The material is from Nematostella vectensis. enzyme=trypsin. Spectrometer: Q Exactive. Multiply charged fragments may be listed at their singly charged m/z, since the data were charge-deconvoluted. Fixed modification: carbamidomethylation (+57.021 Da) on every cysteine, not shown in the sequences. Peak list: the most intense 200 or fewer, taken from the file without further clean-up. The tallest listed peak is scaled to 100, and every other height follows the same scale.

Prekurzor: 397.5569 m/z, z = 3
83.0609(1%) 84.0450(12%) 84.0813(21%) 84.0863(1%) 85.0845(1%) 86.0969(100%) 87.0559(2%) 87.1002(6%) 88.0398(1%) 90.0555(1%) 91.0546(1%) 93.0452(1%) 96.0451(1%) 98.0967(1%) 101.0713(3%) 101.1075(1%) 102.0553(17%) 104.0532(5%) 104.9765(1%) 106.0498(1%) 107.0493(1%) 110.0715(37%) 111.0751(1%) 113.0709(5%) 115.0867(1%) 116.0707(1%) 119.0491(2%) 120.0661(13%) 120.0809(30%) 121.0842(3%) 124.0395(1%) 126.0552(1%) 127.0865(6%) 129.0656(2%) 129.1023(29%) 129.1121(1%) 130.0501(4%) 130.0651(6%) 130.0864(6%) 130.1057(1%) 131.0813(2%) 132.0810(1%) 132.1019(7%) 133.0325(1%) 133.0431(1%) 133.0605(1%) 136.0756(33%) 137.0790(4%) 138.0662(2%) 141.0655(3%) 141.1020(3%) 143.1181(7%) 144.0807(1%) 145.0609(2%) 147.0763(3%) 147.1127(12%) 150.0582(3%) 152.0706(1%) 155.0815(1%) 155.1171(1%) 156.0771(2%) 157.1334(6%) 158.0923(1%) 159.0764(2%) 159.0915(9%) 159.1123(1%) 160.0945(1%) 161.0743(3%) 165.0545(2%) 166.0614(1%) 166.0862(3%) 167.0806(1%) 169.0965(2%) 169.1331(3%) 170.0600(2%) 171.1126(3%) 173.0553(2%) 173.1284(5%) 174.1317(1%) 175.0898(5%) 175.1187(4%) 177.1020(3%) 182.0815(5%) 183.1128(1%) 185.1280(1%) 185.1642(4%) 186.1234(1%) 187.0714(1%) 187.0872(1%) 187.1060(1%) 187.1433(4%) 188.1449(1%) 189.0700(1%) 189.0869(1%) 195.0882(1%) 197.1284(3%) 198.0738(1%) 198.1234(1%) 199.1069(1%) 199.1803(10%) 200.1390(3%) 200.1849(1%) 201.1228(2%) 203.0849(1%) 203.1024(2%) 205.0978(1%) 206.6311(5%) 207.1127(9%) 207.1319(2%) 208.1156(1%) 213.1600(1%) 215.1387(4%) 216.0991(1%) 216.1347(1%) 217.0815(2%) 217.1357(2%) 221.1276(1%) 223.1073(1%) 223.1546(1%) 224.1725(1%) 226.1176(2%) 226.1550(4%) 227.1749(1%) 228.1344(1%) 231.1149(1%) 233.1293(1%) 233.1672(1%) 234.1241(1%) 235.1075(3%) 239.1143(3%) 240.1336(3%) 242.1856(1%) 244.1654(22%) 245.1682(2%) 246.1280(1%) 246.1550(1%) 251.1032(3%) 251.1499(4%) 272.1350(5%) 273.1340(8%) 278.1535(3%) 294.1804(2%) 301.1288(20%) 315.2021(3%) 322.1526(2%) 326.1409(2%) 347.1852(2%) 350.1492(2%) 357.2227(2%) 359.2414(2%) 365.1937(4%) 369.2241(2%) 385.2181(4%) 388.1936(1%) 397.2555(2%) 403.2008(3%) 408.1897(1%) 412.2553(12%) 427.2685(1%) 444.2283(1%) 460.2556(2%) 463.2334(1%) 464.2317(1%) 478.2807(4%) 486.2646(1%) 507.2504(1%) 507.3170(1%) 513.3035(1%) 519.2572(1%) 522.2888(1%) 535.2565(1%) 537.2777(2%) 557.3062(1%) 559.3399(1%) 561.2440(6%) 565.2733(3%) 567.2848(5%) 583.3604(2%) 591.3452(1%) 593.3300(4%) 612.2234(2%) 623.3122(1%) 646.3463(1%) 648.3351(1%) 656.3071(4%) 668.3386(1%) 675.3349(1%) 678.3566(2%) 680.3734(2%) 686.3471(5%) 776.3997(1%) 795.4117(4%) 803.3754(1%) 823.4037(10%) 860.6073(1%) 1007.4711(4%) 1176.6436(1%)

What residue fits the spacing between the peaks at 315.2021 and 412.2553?
Peak-to-peak difference 97.0532; matches proline (P), residue mass 97.0528.

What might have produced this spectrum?
SKWYLTPAPK
Match confidence: 0.99
Other candidates: none found

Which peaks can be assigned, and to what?
immonium K-17 at 84.08, immonium K-17 13C at 85.08, immonium L/I at 86.10, immonium L/I 13C at 87.10, immonium K at 101.11, y1-18 at 129.10, y1-17 at 130.09, immonium Y at 136.08, immonium Y 13C at 137.08, y1 at 147.11, immonium W at 159.09, immonium W 13C at 160.09, b2-18 at 198.12, b2-17 at 199.11, y4^2 at 206.63, y4^2 13C at 207.13, b2 at 216.13, y2-18 at 226.16, y2 at 244.17, y2 13C at 245.17, y3 at 315.20, y4 at 412.26, internal WYL at 463.23, y5 at 513.30, a4 at 537.28, b4 at 565.27, b5 at 678.36

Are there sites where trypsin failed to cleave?
Cleavage was missed after K2, for a total of 1.